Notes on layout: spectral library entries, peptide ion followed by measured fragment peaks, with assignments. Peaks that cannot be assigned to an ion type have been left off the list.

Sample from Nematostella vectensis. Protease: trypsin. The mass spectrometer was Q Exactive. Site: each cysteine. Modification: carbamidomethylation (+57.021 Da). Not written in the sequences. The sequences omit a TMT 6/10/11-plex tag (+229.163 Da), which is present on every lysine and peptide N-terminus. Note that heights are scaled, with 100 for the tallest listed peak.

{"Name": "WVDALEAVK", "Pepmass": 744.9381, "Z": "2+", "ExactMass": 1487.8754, "mz": [102.054, 159.090, 230.167, 376.271, 388.250, 416.244, 475.338, 487.317, 515.312, 546.375, 630.337, 657.406, 673.376, 675.416, 701.372, 735.932, 788.498, 814.456, 859.534, 915.502, 943.499, 974.560, 1014.533, 1073.628], "intensity": [3, 12, 100, 81, 10, 30, 10, 3, 11, 27, 40, 5, 2, 12, 14, 5, 9, 11, 22, 2, 16, 11, 13, 12], "ann": ["imm(E)", "imm(W)", "tag ion", "y1", "a1", "b1", "y2", "a2", "b2", "y3", "b3", "y4-H2O", "a4", "y4", "b4", "prec-H2O²⁺", "y5", "b5", "y6", "a6", "b6", "y7", "b7", "y8"]}
Confidence: 99%

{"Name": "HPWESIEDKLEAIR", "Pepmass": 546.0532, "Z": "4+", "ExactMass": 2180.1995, "mz": [102.054, 110.070, 112.086, 158.090, 159.090, 173.126, 175.117, 184.116, 199.069, 201.120, 217.079, 230.167, 232.642, 271.173, 284.135, 288.199, 316.125, 330.162, 339.230, 359.235, 367.225, 413.174, 464.276, 488.275, 500.207, 600.381, 601.357, 605.658, 622.358, 650.351, 779.395, 848.415, 866.424, 958.613, 1073.640, 1202.679, 1315.761, 1384.780, 1402.793, 1513.823, 1531.836, 1699.901, 1717.911], "intensity": [11, 9, 3, 5, 21, 8, 30, 6, 2, 2, 2, 65, 2, 3, 17, 3, 2, 2, 24, 9, 100, 6, 4, 5, 2, 2, 3, 2, 55, 17, 17, 10, 8, 33, 14, 23, 12, 2, 37, 14, 34, 2, 13], "ann": ["imm(E)", "imm(H)", "imm(R-NH3)", "y1-NH3", "imm(W)", "internal-SI-CO", "y1", "b1²⁺", "internal-ES-H2O", "internal-SI", "internal-ES", "tag ion", "b2²⁺", "y2-NH3", "internal-PW", "y2", "internal-WE", "internal-ESI", "a1", "y3", "b1", "internal-PWE", "b2", "y4", "internal-PWES", "internal-KLE", "y5", "y13³⁺", "a3", "b3", "b4", "b5-H2O", "b5", "y6", "y7", "y8", "y9", "y10-H2O", "y10", "y11-H2O", "y11", "y12-H2O", "y12"]}
Confidence: 99%